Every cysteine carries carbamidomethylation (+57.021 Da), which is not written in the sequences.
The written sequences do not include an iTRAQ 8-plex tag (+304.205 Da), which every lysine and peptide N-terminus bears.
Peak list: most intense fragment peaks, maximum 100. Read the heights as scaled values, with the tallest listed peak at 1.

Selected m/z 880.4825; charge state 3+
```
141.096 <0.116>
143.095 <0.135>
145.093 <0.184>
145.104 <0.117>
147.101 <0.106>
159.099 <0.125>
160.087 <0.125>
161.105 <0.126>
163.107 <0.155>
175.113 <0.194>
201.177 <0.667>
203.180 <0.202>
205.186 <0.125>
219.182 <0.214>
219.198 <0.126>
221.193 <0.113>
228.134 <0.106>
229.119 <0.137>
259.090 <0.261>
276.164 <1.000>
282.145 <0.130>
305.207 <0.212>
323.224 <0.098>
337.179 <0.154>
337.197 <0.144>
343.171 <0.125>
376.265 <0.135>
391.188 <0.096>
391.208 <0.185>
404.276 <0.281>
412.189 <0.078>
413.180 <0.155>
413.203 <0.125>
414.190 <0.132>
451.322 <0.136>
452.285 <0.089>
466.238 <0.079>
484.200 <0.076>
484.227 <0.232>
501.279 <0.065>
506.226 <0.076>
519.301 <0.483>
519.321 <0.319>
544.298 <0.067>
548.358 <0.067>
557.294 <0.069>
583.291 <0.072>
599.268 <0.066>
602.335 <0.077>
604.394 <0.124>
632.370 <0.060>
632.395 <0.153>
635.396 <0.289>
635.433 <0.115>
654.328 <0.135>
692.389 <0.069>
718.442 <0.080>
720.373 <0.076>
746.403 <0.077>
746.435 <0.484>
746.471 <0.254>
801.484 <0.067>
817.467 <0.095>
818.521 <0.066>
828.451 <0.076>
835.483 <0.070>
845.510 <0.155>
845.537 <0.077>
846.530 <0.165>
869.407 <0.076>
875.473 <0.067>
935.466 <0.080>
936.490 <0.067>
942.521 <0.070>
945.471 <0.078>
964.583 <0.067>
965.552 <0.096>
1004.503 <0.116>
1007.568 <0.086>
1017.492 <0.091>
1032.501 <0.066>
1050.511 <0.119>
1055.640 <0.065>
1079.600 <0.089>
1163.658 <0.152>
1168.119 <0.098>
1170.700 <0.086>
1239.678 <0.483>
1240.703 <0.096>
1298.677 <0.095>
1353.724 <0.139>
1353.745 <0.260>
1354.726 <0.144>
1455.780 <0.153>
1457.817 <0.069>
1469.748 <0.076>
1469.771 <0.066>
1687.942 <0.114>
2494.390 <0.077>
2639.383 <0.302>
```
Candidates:
1. VDLNVPLDDN(+0.98)SKITDDTR [fairly confident]
Modifications: deamidation on N10; Elemental formula: C98[13C]14H187N29[15N]2O41; Monoisotopic mass: 2638.3911 Da; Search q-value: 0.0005; Observed mass: 2638.426 Da
Fragment matches: 276.164 = y2, 391.188 = y3, 506.226 = y4, 1239.678 = y8, 1354.726 = y9, 1469.748 = y10, 1004.503 = y15++, 404.276 = b1, 519.301 = b2, 632.395 = b3, 746.435 = b4, 845.510 = b5, 1055.640 = b7, 604.394 = a3, 718.442 = a4, 2639.383 = precursor

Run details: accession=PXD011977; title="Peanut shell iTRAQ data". The sample is from Arachis hypogaea. Proteins were cut into peptides with trypsin. The measurements were made on TripleTOF 5600.